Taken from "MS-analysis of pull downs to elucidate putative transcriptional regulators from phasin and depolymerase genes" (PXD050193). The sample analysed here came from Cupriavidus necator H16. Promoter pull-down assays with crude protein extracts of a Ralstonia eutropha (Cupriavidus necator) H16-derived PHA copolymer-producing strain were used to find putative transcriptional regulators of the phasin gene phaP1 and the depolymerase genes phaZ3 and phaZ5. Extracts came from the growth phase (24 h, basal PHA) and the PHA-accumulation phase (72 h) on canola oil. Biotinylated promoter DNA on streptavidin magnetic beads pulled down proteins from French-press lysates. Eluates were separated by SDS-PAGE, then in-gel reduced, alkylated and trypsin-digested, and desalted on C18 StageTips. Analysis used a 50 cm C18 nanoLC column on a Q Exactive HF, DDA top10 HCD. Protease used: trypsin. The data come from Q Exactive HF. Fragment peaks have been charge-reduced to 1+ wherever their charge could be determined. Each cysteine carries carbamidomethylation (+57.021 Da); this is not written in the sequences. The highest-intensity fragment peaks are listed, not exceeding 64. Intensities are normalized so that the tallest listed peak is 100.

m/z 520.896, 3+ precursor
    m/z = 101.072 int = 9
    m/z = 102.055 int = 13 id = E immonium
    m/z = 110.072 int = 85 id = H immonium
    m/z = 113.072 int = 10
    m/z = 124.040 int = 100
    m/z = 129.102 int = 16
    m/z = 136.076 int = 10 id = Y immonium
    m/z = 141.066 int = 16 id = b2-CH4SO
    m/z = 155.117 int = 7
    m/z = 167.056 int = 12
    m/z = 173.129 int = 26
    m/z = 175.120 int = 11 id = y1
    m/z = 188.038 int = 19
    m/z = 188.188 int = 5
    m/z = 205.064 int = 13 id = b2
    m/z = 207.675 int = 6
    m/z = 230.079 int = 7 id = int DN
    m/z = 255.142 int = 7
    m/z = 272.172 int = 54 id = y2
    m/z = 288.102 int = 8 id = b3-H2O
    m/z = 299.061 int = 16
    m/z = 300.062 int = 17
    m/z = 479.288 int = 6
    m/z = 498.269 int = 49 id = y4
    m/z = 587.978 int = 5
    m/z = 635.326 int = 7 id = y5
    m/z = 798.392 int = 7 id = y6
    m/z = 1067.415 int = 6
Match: GM(ox)TVDNEYHPEPR
Assignment confidence: 99%
Runners-up: n/a
Mods: oxidation on M2
Intensity explained: 51%
Cleavages seen: 6 of 12
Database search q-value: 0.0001
Protein: Nitrite reductase (nirS, Q0JYW5)
Protein's organism: Cupriavidus necator
Observed mass: 1559.666 Da